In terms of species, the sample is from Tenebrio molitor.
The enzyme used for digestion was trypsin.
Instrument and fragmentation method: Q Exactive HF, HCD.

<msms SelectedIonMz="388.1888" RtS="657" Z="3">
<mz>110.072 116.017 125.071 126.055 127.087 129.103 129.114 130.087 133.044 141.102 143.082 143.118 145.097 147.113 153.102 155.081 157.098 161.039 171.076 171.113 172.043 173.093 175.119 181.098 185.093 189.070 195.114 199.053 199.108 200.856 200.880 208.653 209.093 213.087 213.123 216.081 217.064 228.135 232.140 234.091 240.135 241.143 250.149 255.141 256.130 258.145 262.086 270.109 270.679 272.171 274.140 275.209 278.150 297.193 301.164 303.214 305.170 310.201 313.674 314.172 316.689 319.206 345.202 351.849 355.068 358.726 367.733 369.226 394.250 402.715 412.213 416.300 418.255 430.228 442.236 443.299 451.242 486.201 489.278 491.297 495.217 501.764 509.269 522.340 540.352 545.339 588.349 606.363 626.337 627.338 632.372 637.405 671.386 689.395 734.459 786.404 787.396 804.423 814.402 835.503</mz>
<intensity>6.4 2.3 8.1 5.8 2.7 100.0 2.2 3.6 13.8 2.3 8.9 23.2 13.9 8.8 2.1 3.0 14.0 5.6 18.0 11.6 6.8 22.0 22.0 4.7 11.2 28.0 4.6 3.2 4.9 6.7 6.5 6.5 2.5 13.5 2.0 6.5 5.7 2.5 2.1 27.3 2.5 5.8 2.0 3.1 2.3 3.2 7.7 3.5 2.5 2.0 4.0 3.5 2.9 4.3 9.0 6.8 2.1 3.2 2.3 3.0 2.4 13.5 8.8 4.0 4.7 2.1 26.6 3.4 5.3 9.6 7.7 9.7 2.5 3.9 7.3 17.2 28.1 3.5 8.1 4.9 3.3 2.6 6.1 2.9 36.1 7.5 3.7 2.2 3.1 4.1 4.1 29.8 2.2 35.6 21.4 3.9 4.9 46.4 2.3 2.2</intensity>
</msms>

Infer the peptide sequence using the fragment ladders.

The precursor is at m/z 388.1888, its charge is 3+, and its neutral mass is 1161.545 Da.

From a start of water plus a proton (19.018), the y ions read from the C-terminal end:
y1 175.119: +156.101 = R
y2 303.214: +128.095 = K
y3 416.300: +113.086 = L/I
y4 545.339: +129.039 = E
y5 632.372: +87.033 = S
y6 689.395: +57.023 = G
y7 804.423: +115.028 = D
Intact peptide (MH+) less the final y ion: 358.13 = an unresolved gap

Sequence with mass gaps: <358.13>DGSELKR. Mass does not tell L from I, so L stands for either.

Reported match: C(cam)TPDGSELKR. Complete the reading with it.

- C(cam)TP: calculated 358.131, observed 358.13
Whole peptide: calculated 1161.545 Da, measured 1161.545.

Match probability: 99%
Peak labels:
immonium R: 129.114
a1: 133.044
y1: 175.119
y3 2+: 208.653
a2: 234.091
b2: 262.086
PDG internal: 270.109
y8 3+: 301.164
y2: 303.214
y5 2+: 316.689
y6 2+: 345.202
y7 2+: 402.715
y3: 416.300
y8-H2O 2+: 442.236
y8 2+: 451.242
y9 2+: 501.764
y4: 545.339
y5: 632.372
y6-H2O: 671.386
y6: 689.395
y7-H2O: 786.404
y7-NH3: 787.396
y7: 804.423
Probable second peptide in the scan: GVTATPPPPAKK (3+, m/z 388.56): y1 147.113, b2 157.098, b3 258.145, y2 275.209, b5 430.228, y4 443.299, y5 540.352, y6 637.405, y7 734.459, y8 835.503